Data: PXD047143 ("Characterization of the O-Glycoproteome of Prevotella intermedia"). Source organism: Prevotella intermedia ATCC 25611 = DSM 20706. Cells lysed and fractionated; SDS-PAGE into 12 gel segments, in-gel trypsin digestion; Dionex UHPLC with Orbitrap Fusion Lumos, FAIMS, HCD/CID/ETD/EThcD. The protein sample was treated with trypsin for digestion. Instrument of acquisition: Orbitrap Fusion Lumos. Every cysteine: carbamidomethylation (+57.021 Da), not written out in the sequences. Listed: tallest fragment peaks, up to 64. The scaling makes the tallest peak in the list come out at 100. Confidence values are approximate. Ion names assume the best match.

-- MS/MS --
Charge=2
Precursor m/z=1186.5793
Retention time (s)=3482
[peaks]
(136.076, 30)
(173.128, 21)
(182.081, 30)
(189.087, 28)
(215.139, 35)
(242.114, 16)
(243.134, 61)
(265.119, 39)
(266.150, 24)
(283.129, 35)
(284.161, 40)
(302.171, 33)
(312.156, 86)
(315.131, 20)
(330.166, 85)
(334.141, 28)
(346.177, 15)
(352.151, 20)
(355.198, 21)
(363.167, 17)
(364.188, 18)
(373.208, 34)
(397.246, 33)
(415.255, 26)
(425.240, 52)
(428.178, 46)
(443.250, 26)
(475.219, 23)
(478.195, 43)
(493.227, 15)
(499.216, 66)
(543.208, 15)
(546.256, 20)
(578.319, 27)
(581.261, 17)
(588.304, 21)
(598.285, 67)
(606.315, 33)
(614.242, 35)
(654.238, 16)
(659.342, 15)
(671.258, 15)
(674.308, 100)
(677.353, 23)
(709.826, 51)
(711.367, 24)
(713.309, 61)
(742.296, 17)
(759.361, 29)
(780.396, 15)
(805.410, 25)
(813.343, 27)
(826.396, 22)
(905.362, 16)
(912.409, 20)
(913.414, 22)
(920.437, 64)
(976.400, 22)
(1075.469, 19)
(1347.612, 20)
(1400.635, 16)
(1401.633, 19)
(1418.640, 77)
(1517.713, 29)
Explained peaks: 182.081 = y(1) +Y; 283.129 = y(2) +T; 243.134 = b(2) +LE; 330.166 = b(3) +S; 443.250 = b(4) +I; 606.315 = b(5) +Y; 677.353 = b(6) +A; 805.410 = b(7) +Q; 920.437 = b(8) +D; 1347.612 = b(12); 1418.640 = b(13) +A; 1517.713 = b(14) +V; 265.119 = y(2)-H2O; 352.151 = y(3)-H2O; 312.156 = b(3)-H2O; 425.240 = b(4)-H2O; 588.304 = b(5)-H2O; 659.342 = b(6)-H2O; 1400.635 = b(13)-H2O; 215.139 = a(2); 302.171 = a(3); 415.255 = a(4); 578.319 = a(5); 189.087 = ST internal; 315.131 = AQD internal; 346.177 = SIY-H2O internal; 363.167 = YAQ internal; 364.188 = SIY internal; 373.208 = STLA internal; 428.178 = QDPS internal; 478.195 = YAQD internal; 493.227 = ESIY internal; 499.216 = PSNEA internal; 598.285 = PSNEAV internal; 136.076 = imm Y; 1401.633 = b(13)-H2O isotope
Assignment: LESIYAQDPSNEAVLSTLASTY 0.99
PTMs: none | Elemental formula: C104H162N24O39 | Monoisotopic mass: 2371.1431 Da | Precursor error: +0.4 ppm | Explained intensity: 63% | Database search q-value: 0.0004 | Precursor neutral mass: 2371.144 Da | Peptide ends: one end was not made by the enzyme | Residues the ladder does not order: L1-E2, P9-E12, L15-S20